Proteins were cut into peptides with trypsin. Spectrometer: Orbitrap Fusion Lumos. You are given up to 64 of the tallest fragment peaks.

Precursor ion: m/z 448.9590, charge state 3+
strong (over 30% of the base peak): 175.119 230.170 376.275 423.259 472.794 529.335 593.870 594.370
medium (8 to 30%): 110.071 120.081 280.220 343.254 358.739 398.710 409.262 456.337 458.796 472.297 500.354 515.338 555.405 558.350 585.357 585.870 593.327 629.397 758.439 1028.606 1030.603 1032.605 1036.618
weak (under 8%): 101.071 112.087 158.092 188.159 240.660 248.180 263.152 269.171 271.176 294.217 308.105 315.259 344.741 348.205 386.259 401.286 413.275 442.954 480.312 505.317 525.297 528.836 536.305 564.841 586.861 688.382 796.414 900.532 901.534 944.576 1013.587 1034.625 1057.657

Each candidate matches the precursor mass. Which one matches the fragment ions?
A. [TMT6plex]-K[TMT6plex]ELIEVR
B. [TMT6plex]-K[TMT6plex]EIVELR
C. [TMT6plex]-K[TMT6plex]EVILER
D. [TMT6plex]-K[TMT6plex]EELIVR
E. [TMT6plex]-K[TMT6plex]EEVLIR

Answer E: [TMT6plex]-K[TMT6plex]EEVLIR. b and y ion matches: 6 for A, 8 for B, 6 for C, 8 for D and 12 for E.

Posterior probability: 99%
Assigned peaks:
ion	m/z
b5++	529.335
b4++	472.794
b3++	423.259
y1	175.119
cleaved tag	230.170
y6	758.439
y4	500.354
b2++	358.739
y5	629.397
y1-NH3	158.092
y2-NH3	271.176
b4	944.576
imm R-NH3	112.087
y3	401.286
b1++	294.217
precursor-H2O+++	442.954
b5	1057.657